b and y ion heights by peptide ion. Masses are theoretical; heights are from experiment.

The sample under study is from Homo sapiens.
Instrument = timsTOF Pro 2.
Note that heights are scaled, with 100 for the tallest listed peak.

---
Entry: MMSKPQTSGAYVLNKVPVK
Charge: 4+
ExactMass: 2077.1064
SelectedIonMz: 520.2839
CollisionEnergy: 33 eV
mz: [246.18, 263.09, 342.72, 343.23, 352.17, 399.27, 442.30, 478.22, 510.24, 530.33, 570.40, 684.44, 703.33, 797.52, 800.96, 896.59, 908.52, 948.43, 1019.46, 1059.66, 1130.69, 1187.71, 1375.79]
intensity: [71, 62, 37, 100, 60, 88, 45, 10, 81, 100, 52, 55, 72, 41, 58, 31, 58, 40, 30, 49, 60, 40, 37]
ann: ["y2", "b2", "y6++", "y3", "b6++", "y7++", "y4", "b4", "b10++", "y9++", "y5", "y6", "b6", "y7", "y15++", "y8", "y17++", "b9", "b10", "y9", "y10", "y11", "y13"]

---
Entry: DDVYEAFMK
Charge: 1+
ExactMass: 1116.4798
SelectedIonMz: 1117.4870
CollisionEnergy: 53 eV
mz: [496.26, 622.24, 625.30, 693.27, 788.36, 840.34, 887.43]
intensity: [100, 60, 49, 77, 51, 88, 98]
ann: ["y4", "b5", "y5", "b6", "y6", "b7", "y7"]

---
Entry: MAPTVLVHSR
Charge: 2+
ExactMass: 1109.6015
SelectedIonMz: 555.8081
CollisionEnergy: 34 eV
mz: [399.21, 498.28, 611.36, 710.43, 811.48]
intensity: [47, 100, 52, 91, 60]
ann: ["y3", "y4", "y5", "y6", "y7"]

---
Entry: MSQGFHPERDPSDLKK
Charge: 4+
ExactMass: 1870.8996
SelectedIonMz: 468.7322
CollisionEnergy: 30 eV
mz: [275.21, 388.29, 503.32, 544.29, 592.82, 661.35, 685.30, 687.40, 763.39, 785.34, 799.36, 802.43, 1184.63]
intensity: [23, 33, 2, 19, 100, 19, 32, 26, 19, 11, 23, 28, 9]
ann: ["y2", "y3", "y4", "y9++", "y10++", "y11++", "b12++", "y6", "y13++", "b7", "b14++", "y7", "y10"]

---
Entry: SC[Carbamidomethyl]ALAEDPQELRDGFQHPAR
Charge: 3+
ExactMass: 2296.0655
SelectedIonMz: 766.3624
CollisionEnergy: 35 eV
mz: [248.07, 319.11, 343.21, 432.19, 503.23, 598.82, 632.27, 663.34, 727.37, 747.30, 755.39, 775.89, 812.42, 833.41, 897.93, 927.44, 933.45, 977.94, 989.99, 1025.51]
intensity: [45, 100, 43, 67, 41, 33, 8, 59, 34, 42, 27, 58, 36, 45, 40, 29, 63, 45, 41, 44]
ann: ["b2", "b3", "y3", "b4", "b5", "y10++", "b6", "y11++", "y12++", "b7", "y6", "y13++", "y7", "y14++", "y15++", "y8", "y16++", "b17++", "y17++", "y18++"]

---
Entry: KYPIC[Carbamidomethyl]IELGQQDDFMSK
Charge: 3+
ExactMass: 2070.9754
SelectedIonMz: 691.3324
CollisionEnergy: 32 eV
mz: [502.30, 742.31, 775.42, 785.85, 904.46, 1074.57]
intensity: [97, 100, 81, 54, 68, 43]
ann: ["b4", "y6", "b6", "y13++", "b7", "b9"]

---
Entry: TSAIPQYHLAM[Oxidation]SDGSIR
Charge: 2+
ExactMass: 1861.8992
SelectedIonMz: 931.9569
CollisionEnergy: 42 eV
mz: [260.12, 598.32, 781.35, 898.44, 1490.71]
intensity: [63, 100, 56, 74, 36]
ann: ["b3", "b6", "y7", "b8", "y13"]

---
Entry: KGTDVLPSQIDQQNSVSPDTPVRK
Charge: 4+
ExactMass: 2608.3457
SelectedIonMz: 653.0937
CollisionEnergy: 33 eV
mz: [287.17, 356.21, 402.20, 406.73, 450.25, 499.34, 499.79, 501.27, 520.29, 543.30, 600.32, 600.38, 614.35, 664.35, 705.86, 711.40, 715.41, 728.38, 785.89, 798.44, 806.40, 812.46, 842.44, 899.49, 906.47, 926.49, 949.98, 998.51, 998.56, 1039.58, 1085.59, 1154.61, 1199.64]
intensity: [37, 26, 39, 58, 33, 41, 50, 100, 44, 38, 50, 55, 46, 54, 44, 86, 45, 35, 45, 50, 36, 93, 30, 49, 63, 35, 49, 40, 30, 29, 25, 38, 18]
ann: ["b3", "b7++", "b4", "y7++", "y8++", "y4", "y9++", "b5", "b10++", "y10++", "y11++", "y5", "b6", "y12++", "b13++", "b7", "y6", "y13++", "y14++", "b8", "b15++", "y7", "y15++", "y8", "y16++", "b9", "y17++", "y18++", "y9", "b10", "y10", "b11", "y11"]

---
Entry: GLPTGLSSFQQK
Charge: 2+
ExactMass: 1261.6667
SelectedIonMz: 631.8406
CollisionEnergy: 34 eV
mz: [369.21, 539.32, 550.30, 637.33, 724.36, 837.45, 894.47, 995.52, 1092.57]
intensity: [100, 37, 67, 41, 77, 30, 84, 41, 67]
ann: ["b4", "b6", "y4", "y5", "y6", "y7", "y8", "y9", "y10"]

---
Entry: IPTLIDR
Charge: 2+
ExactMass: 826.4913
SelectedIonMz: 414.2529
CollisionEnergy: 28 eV
mz: [290.15, 312.19, 403.23, 516.31, 617.36, 653.39, 714.41]
intensity: [19, 34, 22, 24, 100, 7, 50]
ann: ["y2", "b3", "y3", "y4", "y5", "b6", "y6"]